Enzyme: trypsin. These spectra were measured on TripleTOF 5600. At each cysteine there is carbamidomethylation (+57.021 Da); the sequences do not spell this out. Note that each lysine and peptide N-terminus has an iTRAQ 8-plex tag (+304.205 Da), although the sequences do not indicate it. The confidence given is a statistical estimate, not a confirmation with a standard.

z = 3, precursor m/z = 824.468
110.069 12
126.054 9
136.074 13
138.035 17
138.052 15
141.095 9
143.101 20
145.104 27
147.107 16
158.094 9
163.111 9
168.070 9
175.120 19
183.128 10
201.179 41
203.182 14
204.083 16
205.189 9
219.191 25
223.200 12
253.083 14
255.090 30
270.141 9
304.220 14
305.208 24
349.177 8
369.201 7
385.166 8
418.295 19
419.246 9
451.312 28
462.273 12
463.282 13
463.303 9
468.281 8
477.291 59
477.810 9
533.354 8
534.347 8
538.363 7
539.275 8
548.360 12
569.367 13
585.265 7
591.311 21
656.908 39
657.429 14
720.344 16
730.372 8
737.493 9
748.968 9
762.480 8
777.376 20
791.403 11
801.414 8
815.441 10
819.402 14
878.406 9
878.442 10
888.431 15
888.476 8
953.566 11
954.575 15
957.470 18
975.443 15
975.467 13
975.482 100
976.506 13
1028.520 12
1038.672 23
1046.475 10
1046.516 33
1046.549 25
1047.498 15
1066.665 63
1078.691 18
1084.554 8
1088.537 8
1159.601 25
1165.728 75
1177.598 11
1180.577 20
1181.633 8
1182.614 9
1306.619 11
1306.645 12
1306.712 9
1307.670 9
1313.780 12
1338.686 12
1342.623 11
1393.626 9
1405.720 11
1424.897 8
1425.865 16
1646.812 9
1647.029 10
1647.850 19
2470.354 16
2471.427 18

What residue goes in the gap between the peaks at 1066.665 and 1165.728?
The match is valine (V): gap 99.063, residue mass 99.068.

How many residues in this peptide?
Its length is 17 residues.

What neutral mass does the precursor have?
The expression (m/z − 1.00728) × 3 evaluates to 2470.382 Da.

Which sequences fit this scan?
KSEIVFIAPTGEEISSR (confidence 0.99)

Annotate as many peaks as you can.
175.120 (y1+), 349.177 (y3+), 462.273 (y4+), 591.311 (y5+), 720.344 (y6+), 777.376 (y7+), 878.406 (y8+), 975.467 (y9+), 1046.516 (y10+), 1159.601 (y11+), 1306.645 (y12+), 1405.720 (y13+), 1647.850 (y15+), 953.566 (b3+), 477.291 (b3++), 1066.665 (b4+), 1165.728 (b5+), 656.908 (b6++), 1425.865 (b7+), 748.968 (b8++), 158.094 (y1-NH3+), 957.470 (y9-H2O+), 1028.520 (y10-H2O+), 815.441 (y15-H2O++), 468.281 (b3-H2O++), 1038.672 (a4+), 270.141 (int APT), 385.166 (int PTGE)

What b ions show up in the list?
b3, b4, b5, b6, b7 and b8.

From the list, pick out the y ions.
y1, y3, y4, y5, y6, y7, y8, y9, y10, y11, y12, y13 and y15.

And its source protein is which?
MBD domain-containing protein (Ahy_A07g037392, A0A445CIM7), residues 98 to 114.

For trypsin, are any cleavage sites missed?
1; cleavage was missed after K1.